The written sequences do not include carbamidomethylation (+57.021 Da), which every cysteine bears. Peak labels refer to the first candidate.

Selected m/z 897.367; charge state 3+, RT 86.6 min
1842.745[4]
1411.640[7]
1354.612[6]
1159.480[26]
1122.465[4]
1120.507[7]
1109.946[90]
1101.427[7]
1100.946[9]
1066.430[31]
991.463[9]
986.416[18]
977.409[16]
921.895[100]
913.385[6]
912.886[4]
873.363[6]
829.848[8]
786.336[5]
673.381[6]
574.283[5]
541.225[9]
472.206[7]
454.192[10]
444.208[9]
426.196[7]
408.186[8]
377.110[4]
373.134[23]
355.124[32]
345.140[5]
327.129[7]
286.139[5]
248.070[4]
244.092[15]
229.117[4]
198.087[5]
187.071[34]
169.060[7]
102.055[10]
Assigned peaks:
* 574.283 = y7
* 991.463 = y10 +TCR
* 1120.507 = y11 +E
* 1354.612 = y13 +PH
* 1411.640 = y14 +G
* 786.336 = y15(2+) +C
* 829.848 = y16(2+) +S
* 873.363 = y17(2+) +S
* 921.895 = y18(2+) +P
* 986.416 = y19(2+) +E
* 1066.430 = y20(2+) +C
* 1109.946 = y21(2+) +S
* 1159.480 = y22(2+) +V
* 187.071 = b2 +EG
* 244.092 = b3 +G
* 373.134 = b4 +E
* 472.206 = b5 +V
* 912.886 = y18-H2O(2+)
* 913.385 = y18-NH3(2+)
* 977.409 = y19-H2O(2+)
* 1100.946 = y21-H2O(2+)
* 169.060 = b2-H2O
* 355.124 = b4-H2O
* 454.192 = b5-H2O
* 541.225 = b6-H2O
* 102.055 = a1
* 345.140 = a4
* 444.208 = a5
* 229.117 = internal EV
* 248.070 = internal SC
* 286.139 = internal GEV
* 377.110 = internal SCE
Possible identities:
- EGGEVSCEPSSCGPHETCRPSGGSLG, 99%
Calculated mass: 2689.0803 Da | Bonds covered: 15 of 25 | Source protein: IgGFc-binding protein (FCGBP, Q9Y6R7) | Neutral mass: 2689.079 Da

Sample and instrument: Sampled organism(s): Homo sapiens. Fragmentation by HCD.